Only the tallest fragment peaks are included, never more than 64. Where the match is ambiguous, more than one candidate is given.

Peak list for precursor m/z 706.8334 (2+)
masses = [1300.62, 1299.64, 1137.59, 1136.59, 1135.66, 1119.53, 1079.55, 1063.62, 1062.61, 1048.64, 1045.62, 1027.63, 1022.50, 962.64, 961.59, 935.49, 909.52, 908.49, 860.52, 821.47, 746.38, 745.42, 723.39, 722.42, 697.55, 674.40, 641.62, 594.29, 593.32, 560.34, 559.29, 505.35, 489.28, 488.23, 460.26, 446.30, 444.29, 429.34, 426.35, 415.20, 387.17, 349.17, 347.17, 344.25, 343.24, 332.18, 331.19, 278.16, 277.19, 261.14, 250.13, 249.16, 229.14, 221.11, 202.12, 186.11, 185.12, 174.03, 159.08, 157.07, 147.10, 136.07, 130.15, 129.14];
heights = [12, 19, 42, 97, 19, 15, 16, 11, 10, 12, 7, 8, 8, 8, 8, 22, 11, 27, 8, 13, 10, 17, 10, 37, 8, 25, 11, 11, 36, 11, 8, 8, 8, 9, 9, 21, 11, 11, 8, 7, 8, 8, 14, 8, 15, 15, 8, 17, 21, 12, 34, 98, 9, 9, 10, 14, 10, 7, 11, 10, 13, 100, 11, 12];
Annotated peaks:
y1 +K	147.10
y3 +NA	332.18
y4 +N	446.30
y5 +F	593.32
y6 +E	722.42
y7 +W	908.49
y8 +N	1022.50
y9 +G	1079.55
y10 +G	1136.59
y11 +Y	1299.64
b2 +IY	277.19
b5 +GGN	505.35
y1-H2O	129.14
y4-NH3	429.34
y10-NH3	1119.53
b5-NH3	488.23
b6-NH3	674.40
a2	249.16
imm. Y	136.07
imm. W	159.08
y5 isotope	594.29
y6 isotope	723.39
y7 isotope	909.52
y10 isotope	1137.59
y11 isotope	1300.62
Rank 1: IYGGNWEFNNAK (99%)
Calculated mass: 1411.6521 Da; Precursor error: +0.1 ppm; Intensity explained: 61%; Bond coverage: 10 of 11; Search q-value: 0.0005; Observed mass: 1411.652 Da; Specificity: one end was not made by the enzyme

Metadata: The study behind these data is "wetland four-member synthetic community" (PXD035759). Conditions of this sample: organism: Ruminiclostridium cellulolyticum + Desulfovibrio vulgaris + Methanospirillum hungatei + Methanosaeta concilii; strain: H10 + Hildenborough + JF-1 + GP6; material: cells (quad-culture cell pellet); medium: modified VM medium with 10 g/L cellulose. The proteins were cleaved with trypsin. Spectra from LTQ Orbitrap Elite, fragmentation method HCD. Low-resolution MS/MS; allow 0.5 m/z on fragment masses.